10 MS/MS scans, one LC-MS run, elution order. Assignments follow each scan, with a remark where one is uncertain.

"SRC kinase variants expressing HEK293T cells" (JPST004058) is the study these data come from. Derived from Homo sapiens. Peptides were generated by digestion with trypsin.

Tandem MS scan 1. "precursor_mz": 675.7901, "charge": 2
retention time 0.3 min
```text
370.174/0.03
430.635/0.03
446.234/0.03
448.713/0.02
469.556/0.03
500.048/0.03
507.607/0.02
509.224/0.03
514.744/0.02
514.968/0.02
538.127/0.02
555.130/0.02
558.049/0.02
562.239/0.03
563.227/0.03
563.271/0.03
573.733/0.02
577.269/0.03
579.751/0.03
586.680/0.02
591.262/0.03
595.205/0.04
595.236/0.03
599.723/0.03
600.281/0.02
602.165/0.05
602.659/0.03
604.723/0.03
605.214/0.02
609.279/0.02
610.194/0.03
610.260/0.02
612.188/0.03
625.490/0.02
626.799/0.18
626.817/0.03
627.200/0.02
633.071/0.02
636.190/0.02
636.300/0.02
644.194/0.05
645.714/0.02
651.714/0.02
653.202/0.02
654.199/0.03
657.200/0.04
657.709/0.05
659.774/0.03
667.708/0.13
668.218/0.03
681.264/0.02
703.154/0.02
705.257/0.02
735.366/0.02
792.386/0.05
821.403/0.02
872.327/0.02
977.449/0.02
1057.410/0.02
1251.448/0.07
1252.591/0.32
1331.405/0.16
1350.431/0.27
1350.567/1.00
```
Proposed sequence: VQS(ph)HQQASEEK
Chance of being right: 80%
Runners-up: VQSHQQAS(ph)EEK - 10%
These differ only in where the modification sits.
Organism: Homo sapiens
Ion assignments (first sequence): 563.271 [y5], 577.269 [y10-H3PO4^2+], 977.449 [b9-H3PO4], 1057.410 [b9-H2O], 626.799 [prec-H3PO4^2+], 1350.567 [prec]

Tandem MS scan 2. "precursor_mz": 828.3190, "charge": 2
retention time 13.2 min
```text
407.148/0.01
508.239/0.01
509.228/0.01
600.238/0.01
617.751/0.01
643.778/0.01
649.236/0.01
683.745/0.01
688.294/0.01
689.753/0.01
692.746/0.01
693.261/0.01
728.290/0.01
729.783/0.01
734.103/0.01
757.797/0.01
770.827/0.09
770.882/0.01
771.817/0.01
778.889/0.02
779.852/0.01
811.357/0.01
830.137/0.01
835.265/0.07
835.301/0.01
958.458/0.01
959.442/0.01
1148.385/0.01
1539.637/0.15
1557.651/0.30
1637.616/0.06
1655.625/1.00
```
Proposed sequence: AEASS(ph)GDHPTDTEMK
Chance of being right: 75%
Runners-up: AEAS(ph)SGDHPTDTEMK - 10%; AEASSGDHPT(ph)DTEMK - 5%
These differ only in where the modification sits.
Organism: Homo sapiens
Ion assignments (first sequence): 508.239 [y4], 649.236 [y11^2+], 692.746 [y12^2+], 728.290 [y13^2+], 835.265 [b8], 1148.385 [b11], 689.753 [b13^2+], 643.778 [y12-H3PO4^2+], 683.745 [y12-H2O^2+], 600.238 [b7-H3PO4], 1655.625 [prec]

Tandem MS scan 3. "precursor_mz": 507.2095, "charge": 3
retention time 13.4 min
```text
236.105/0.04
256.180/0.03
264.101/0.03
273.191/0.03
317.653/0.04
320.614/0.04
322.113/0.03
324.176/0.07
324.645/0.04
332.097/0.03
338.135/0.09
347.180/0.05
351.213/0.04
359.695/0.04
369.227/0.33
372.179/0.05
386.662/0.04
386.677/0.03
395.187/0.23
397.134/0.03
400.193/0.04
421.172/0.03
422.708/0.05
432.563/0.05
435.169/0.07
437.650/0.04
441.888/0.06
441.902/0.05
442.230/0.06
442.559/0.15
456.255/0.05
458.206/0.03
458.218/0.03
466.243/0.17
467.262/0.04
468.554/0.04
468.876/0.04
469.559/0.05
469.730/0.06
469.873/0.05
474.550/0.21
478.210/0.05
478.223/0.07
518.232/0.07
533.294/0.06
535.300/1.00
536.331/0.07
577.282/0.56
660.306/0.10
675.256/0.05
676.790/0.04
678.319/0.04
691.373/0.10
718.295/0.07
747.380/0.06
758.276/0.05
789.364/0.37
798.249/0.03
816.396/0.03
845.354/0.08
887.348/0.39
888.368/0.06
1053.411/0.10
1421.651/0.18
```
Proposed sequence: VRHDS(ph)PDPS(ph)PPR
Chance of being right: 90%
PTMs: phosphorylation on S5 and phosphorylation on S9 | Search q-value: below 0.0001 | Organism: Homo sapiens
Ion assignments: 369.227 [y3], 845.354 [y7], 256.180 [b2], 675.256 [b5], 338.135 [b5^2+], 386.662 [b6^2+], 887.348 [b7], 351.213 [y3-H2O], 535.300 [y5-H3PO4], 747.380 [y7-H3PO4], 577.282 [b5-H3PO4], 789.364 [b7-H3PO4], 395.187 [b7-H3PO4^2+], 435.169 [b7-H2O^2+], 1053.411 [b9-H3PO4], 474.550 [prec-H3PO4^3+]

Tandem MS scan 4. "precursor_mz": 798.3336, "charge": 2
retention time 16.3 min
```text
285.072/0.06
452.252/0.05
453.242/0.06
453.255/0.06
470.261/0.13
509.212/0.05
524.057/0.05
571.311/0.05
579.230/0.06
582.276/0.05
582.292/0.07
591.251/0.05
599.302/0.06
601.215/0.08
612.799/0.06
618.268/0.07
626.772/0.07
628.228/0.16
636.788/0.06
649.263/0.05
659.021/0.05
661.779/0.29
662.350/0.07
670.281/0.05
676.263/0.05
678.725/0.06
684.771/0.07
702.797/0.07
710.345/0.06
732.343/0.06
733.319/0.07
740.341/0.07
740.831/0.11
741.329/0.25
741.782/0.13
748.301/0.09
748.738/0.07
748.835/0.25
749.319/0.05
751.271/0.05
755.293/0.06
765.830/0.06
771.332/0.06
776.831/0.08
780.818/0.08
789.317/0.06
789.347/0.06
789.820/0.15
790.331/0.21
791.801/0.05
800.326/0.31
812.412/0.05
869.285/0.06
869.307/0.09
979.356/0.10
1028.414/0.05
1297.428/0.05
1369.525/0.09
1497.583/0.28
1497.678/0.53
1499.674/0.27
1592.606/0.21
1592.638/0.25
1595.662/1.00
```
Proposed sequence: QVIEEQTTSHES(ph)Q
Chance of being right: 40%
Runners-up: QVIEEQTTS(ph)HESQ - 35%; QVIEEQTT(ph)SHESQ - 20%
These differ only in where the modification sits.
Organism: Homo sapiens
Ion assignments (first sequence): 869.307 [y7], 628.228 [y10^2+], 684.771 [y11^2+], 470.261 [b4], 599.302 [b5], 670.281 [y6-H3PO4], 771.332 [y7-H3PO4], 979.356 [y8-H2O], 676.263 [y11-NH3^2+], 452.252 [b4-H2O], 582.276 [b5-NH3], 571.311 [a5], 789.820 [prec-NH3^2+], 1595.662 [prec]

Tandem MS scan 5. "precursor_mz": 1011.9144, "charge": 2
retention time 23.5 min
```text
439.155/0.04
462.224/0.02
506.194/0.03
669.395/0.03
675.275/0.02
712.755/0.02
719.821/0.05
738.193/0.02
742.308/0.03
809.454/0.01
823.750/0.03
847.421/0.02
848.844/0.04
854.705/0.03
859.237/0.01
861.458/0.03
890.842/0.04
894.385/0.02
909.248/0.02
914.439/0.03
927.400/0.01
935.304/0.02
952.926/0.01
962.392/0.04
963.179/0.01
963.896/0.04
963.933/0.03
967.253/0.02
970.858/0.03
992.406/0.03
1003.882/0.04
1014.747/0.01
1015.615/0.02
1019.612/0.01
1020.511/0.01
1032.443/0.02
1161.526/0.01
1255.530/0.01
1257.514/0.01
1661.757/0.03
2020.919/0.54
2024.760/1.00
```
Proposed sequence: IEENS(ph)LKEEES(ph)IEGEK
Chance of being right: 90%
PTMs: phosphorylation on S5 and phosphorylation on S11 | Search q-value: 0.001 | Organism: Homo sapiens
Ion assignments: 462.224 [y4], 742.308 [y6], 1257.514 [y10], 890.842 [y14^2+], 894.385 [b7]

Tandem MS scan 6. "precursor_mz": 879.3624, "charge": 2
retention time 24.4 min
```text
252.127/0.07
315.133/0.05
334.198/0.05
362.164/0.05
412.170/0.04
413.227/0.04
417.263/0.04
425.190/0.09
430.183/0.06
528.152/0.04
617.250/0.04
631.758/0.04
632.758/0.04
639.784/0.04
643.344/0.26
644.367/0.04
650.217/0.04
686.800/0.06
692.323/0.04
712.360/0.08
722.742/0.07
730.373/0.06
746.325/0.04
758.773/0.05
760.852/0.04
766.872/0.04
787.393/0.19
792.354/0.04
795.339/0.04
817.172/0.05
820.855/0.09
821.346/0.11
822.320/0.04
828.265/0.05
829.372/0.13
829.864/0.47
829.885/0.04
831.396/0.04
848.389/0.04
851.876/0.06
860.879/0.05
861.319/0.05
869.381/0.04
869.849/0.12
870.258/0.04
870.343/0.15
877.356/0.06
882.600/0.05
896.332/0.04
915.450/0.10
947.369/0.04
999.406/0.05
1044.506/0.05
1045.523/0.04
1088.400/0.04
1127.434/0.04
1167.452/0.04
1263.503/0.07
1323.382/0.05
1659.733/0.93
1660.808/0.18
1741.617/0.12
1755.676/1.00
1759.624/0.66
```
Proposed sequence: S(ph)SLC(cam)GEEQGSPEELR
Chance of being right: 55%
Runners-up: SS(ph)LC(cam)GEEQGSPEELR - 35%
These differ only in where the modification sits.
Organism: Homo sapiens
Ion assignments (first sequence): 643.344 [y5], 730.373 [y6], 787.393 [y7], 915.450 [y8], 1044.506 [y9], 528.152 [b4], 712.360 [y6-H2O], 686.800 [y12-H2O^2+], 430.183 [b4-H3PO4], 870.343 [prec-H2O^2+]

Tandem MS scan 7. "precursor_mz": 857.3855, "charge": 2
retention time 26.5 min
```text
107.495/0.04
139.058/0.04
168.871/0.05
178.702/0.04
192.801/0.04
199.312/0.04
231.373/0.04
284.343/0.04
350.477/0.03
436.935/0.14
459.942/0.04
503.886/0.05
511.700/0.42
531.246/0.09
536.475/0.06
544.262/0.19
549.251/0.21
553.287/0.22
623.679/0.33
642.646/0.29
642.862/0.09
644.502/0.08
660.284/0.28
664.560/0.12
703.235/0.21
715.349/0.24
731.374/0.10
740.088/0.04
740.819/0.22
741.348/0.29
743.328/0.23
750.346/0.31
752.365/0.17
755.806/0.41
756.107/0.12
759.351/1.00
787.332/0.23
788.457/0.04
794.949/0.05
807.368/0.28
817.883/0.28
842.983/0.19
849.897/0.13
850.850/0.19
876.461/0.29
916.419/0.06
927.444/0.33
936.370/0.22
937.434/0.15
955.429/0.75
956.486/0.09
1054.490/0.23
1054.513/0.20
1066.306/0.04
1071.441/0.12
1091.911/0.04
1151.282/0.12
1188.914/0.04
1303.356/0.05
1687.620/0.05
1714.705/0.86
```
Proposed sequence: NTLDSEVPAAY(ph)QTPK
Chance of being right: 75%
Runners-up: NTLDSEVPAAYQT(ph)PK - 15%
These differ only in where the modification sits.
Organism: Homo sapiens
Ion assignments (first sequence): 787.332 [y6], 955.429 [y8], 1054.490 [y9], 531.246 [b5], 660.284 [b6], 759.351 [b7], 927.444 [b9], 741.348 [b7-H2O]

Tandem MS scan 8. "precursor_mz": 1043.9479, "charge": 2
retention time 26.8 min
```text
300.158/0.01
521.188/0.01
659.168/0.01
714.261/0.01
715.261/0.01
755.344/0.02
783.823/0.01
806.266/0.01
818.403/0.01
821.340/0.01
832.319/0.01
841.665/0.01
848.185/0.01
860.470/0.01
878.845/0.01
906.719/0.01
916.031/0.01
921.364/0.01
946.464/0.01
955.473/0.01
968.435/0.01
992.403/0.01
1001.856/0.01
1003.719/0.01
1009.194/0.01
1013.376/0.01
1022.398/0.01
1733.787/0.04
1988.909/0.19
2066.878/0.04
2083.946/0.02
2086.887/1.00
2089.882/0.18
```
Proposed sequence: SVS(ph)PSPSVLS(ph)EGRDEPQR
Chance of being right: 30%
Runners-up: S(ph)VSPSPSVLS(ph)EGRDEPQR - 15%; SVS(ph)PS(ph)PSVLSEGRDEPQR - 10%
These differ only in where the modification sits.
Ion assignments (first sequence): 1733.787 [y15], 821.340 [b8], 818.403 [y15-H3PO4^2+], 2086.887 [prec]

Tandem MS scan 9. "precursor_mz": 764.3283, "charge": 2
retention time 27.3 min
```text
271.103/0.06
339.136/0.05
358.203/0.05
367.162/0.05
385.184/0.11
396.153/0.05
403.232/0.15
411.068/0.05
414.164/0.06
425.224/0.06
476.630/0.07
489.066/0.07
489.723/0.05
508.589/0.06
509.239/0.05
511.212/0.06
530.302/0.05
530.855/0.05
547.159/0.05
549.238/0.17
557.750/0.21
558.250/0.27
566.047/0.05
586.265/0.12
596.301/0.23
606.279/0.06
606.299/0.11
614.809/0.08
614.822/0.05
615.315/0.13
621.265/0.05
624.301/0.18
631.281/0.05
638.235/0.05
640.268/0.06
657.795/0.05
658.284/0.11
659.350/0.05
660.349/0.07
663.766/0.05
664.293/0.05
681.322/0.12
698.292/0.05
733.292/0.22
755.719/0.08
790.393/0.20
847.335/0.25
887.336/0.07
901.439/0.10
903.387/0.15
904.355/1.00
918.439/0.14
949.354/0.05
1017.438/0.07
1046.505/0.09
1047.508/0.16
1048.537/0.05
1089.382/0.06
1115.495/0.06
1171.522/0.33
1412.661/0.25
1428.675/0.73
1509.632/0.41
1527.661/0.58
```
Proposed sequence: (pyro)-QTGSGPLGNSY(ph)VER
Chance of being right: 99%
PTMs: cyclisation to pyroglutamate on the N-terminus and phosphorylation on Y11 | Organism: Homo sapiens
Ion assignments: 403.232 [y3], 733.292 [y5], 847.335 [y6], 904.355 [y7], 1017.438 [y8], 557.750 [y9^2+], 1171.522 [y10], 586.265 [y10^2+], 658.284 [y12^2+], 414.164 [b5], 511.212 [b6], 624.301 [b7], 681.322 [b8], 887.336 [y7-NH3], 549.238 [y9-NH3^2+], 621.265 [y11-NH3^2+], 339.136 [b4-H2O], 396.153 [b5-H2O], 606.279 [b7-H2O], 664.293 [b8-NH3], 596.301 [a7], 558.250 [y9^2+ isotope]

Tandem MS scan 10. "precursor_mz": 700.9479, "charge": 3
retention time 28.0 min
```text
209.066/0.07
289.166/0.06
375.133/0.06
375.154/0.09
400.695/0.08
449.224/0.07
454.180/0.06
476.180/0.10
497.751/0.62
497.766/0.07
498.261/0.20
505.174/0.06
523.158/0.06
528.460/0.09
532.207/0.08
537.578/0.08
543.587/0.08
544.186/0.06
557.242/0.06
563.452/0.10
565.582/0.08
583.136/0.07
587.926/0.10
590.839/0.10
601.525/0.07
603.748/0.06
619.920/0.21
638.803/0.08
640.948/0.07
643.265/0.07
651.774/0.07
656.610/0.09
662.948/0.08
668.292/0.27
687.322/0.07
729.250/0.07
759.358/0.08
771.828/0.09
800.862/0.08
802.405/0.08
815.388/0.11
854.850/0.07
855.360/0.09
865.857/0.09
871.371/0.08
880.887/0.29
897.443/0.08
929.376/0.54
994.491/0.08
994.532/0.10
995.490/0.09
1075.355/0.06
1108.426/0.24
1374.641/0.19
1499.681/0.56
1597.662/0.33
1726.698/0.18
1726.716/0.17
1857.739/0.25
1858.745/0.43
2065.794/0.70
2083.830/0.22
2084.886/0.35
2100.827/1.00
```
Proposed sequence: DQMEGS(ph)PNSSESFEHIAR
Chance of being right: 85%
PTMs: phosphorylation on S6 | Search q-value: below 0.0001 | Organism: Homo sapiens
Ion assignments: 638.803 [y11^2+], 687.322 [y12^2+], 1597.662 [y14], 1726.698 [y15], 1857.739 [y16], 929.376 [y16^2+], 619.920 [y16^3+], 375.133 [b3], 1499.681 [y14-H3PO4], 854.850 [y15-H2O^2+], 668.292 [prec-H3PO4^3+], 2100.827 [prec], 1858.745 [y16 isotope]